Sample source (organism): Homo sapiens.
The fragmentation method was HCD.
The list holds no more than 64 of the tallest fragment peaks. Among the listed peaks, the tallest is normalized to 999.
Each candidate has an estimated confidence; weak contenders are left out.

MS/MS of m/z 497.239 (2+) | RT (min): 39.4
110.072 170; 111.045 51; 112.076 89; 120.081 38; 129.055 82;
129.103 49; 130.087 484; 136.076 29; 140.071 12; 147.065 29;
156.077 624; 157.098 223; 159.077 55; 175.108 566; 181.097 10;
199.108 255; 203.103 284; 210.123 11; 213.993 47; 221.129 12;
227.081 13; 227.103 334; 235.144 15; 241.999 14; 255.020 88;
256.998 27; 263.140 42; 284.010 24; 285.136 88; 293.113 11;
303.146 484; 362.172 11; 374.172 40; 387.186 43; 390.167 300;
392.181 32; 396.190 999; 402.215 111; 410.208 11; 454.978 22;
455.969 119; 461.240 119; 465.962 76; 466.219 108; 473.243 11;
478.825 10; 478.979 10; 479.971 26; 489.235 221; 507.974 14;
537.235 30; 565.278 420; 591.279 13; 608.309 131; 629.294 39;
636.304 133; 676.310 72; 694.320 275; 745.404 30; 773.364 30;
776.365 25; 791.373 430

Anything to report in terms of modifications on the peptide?
Negative.

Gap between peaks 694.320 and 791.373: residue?
Delta = 97.053; match: proline (P) (residue mass 97.053).

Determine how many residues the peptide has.
It has 8 residues.

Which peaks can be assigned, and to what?
110.072 immonium H, 120.081 immonium F, 136.076 immonium Y, 156.077 y1, 175.108 a2, 181.097 int(TP-H2O), 199.108 int(TP), 203.103 b2, 227.103 int(PE), 235.144 int(YV-CO), 263.140 int(YV), 285.136 y2-H2O, 293.113 int(EY), 303.146 y2, 374.172 int(EYV-H2O), 387.186 y6-H2O^2+, 390.167 int(PEY), 392.181 int(EYV), 396.190 y6^2+, 402.215 y3, 410.208 int(YVF), 489.235 int(PEYV), 565.278 y4, 636.304 int(PEYVF), 676.310 y5-H2O, 694.320 y5, 773.364 y6-H2O, 791.373 y6

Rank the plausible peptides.
TTPEYVFH [0.99]

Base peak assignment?
The peak at m/z 396.190 is y6^2+: the last 6 residues (PEYVFH), charge 2+.

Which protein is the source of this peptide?
Cytoplasmic dynein 1 intermediate chain 2 (DYNC1I2, Q13409), residues 323 to 330; it is shared, with other genes numbering 1.

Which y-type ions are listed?
y1, y2, y3, y4, y5 and y6.